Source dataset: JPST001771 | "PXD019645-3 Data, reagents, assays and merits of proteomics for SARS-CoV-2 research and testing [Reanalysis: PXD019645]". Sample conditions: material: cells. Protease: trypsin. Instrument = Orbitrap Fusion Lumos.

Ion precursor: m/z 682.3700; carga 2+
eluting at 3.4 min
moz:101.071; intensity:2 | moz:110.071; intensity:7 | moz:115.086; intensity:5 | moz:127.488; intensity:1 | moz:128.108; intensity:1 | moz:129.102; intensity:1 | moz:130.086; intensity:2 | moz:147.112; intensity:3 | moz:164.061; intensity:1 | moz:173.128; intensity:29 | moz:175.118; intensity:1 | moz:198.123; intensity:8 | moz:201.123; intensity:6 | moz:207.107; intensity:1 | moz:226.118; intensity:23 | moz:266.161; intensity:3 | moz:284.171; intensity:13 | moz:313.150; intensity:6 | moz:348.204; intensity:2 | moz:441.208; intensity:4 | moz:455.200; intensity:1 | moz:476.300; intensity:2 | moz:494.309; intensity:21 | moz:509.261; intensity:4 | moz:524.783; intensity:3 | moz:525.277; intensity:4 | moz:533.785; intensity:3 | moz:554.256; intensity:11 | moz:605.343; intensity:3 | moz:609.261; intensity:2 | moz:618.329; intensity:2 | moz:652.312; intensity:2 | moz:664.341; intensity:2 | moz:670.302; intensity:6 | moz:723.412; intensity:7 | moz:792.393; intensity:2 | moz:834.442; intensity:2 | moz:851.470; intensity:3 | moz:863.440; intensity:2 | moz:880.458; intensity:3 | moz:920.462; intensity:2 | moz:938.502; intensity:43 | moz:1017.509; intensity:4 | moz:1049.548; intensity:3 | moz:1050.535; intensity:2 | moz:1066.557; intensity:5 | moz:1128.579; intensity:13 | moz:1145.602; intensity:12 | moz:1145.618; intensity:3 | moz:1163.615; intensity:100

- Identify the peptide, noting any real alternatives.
  TVPQSQTQPLHK (almost certain)

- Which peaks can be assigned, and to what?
  101.071 (Imm-Q); 110.071 (Imm-H); 129.102 (y1-H2O); 130.086 (y1-NH3); 147.112 (y1); 173.128 (a2); 198.123 (PQ-CO internal); 201.123 (b2); 226.118 (PQ internal); 266.161 (y2-H2O); 284.171 (y2); 313.150 (PQS internal); 348.204 (PLH internal); 441.208 (PQSQ internal); 476.300 (y4-H2O); 494.309 (y4); 524.783 (y9-H2O²⁺); 525.277 (y9-NH3²⁺); 533.785 (y9²⁺); 605.343 (y5-NH3); 723.412 (y6); 834.442 (y7-NH3); 851.470 (y7); 938.502 (y8); 1066.557 (y9); 1145.602 (y10-H2O); 1163.615 (y10)

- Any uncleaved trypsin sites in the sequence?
  None were missed.

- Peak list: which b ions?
  b2.

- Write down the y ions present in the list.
  y1, y2, y4, y6, y7, y8, y9 and y10.

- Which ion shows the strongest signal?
  Ion: y10. m/z: 1163.615. Corresponds to the last 10 residues (PQSQTQPLHK), charge 1+.